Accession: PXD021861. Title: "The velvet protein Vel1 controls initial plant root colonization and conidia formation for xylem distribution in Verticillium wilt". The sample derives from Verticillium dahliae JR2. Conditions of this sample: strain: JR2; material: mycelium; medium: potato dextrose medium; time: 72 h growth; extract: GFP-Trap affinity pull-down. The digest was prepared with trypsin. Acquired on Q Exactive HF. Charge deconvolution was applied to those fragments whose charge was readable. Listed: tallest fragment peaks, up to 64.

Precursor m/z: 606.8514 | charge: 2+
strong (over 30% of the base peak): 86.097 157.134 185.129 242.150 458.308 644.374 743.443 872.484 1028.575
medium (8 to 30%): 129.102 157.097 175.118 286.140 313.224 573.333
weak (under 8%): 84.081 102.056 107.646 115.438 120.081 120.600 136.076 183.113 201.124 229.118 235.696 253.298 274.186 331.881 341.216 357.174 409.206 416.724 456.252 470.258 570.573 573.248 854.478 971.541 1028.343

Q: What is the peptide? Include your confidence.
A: AIGVEVADALVR - almost certain

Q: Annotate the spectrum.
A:
m/z 872.484: y8
m/z 1028.575: y10
m/z 157.134: a2
m/z 743.443: y7
m/z 644.374: y6
m/z 242.150: b3
m/z 86.097: imm L/I
m/z 185.129: b2
m/z 458.308: y4
m/z 129.102: int. GV-CO
m/z 313.224: a4
m/z 573.333: y5
m/z 175.118: y1
m/z 286.140: int. GVE
m/z 157.097: int. GV
m/z 201.124: int. VE-CO
m/z 971.541: y9
m/z 229.118: int. VE
m/z 357.174: int. VADA
m/z 854.478: y8-H2O
m/z 341.216: b4
m/z 102.056: imm E
m/z 470.258: b5
m/z 274.186: y2